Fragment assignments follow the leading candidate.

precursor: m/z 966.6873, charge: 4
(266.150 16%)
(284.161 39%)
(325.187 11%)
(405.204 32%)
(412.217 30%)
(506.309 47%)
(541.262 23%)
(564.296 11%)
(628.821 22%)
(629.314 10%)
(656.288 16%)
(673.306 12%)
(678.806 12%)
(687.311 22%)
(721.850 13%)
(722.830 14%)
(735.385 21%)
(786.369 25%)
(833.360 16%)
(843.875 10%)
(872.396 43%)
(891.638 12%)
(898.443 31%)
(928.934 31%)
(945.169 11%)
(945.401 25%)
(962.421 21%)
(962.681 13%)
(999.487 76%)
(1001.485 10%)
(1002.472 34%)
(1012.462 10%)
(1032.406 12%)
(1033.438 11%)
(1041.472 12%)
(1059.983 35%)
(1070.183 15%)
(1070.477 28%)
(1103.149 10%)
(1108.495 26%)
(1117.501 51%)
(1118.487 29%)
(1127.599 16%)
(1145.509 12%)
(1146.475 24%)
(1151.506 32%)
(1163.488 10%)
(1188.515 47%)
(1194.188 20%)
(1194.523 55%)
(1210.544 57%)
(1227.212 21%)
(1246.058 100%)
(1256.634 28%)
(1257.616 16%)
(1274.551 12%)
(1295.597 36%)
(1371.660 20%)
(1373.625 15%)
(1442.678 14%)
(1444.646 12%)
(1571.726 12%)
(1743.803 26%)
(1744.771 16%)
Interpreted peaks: 506.31 (y4); 735.39 (y6); 898.44 (y7); 999.49 (y8); 1127.60 (y9); 564.30 (y9²⁺); 1256.63 (y10); 628.82 (y10²⁺); 1371.66 (y11); 1442.68 (y12); 721.85 (y12²⁺); 1571.73 (y13); 786.37 (y13²⁺); 843.88 (y14²⁺); 1743.80 (y15); 872.40 (y15²⁺); 928.93 (y16²⁺); 1002.47 (y17²⁺); 1059.98 (y18²⁺); 1117.50 (y19²⁺); 1210.54 (y20²⁺); 1246.06 (y21²⁺); 1295.60 (y22²⁺); 1108.50 (y29³⁺); 1151.51 (y30³⁺); 1194.19 (y31³⁺); 1227.21 (y32³⁺); 284.16 (b3); 412.22 (b4); 541.26 (b5); 656.29 (b6); 1032.41 (b10); 1146.48 (b11); 1274.55 (b12); 1373.63 (b13); 687.31 (b13²⁺); 1444.65 (b14); 722.83 (b14²⁺); 266.15 (b3-H2O); 678.81 (b13-NH3²⁺); 962.42 (prec-NH3⁴⁺); 325.19 (int. PVQ); 962.68 (prec-NH3⁴⁺ iso1); 1194.52 (y31³⁺ iso1)
Rank 1: SPVQEN(+0.98)SSDSNKVAWDDFLGDEADEKTYNDALFR
Confidence in the match: high
Formula: C166H243N43O64; Calculated mass: 3862.7082 Da; Bond coverage: 25 of 33; Order not shown by the fragments: S1-P2, S7-S10, N29-D30, A31-R34

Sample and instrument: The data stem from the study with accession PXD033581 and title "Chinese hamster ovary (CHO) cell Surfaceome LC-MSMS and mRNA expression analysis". This sample is of Cricetulus griseus origin. Conditions of this sample: strain: CHO cells; material: cells; extract: cell surface capture N-glycopeptides (biotin hydrazide, streptavidin, PNGaseF release). Protein cleavage by trypsin. Mass spectrometer: Q Exactive HF-X.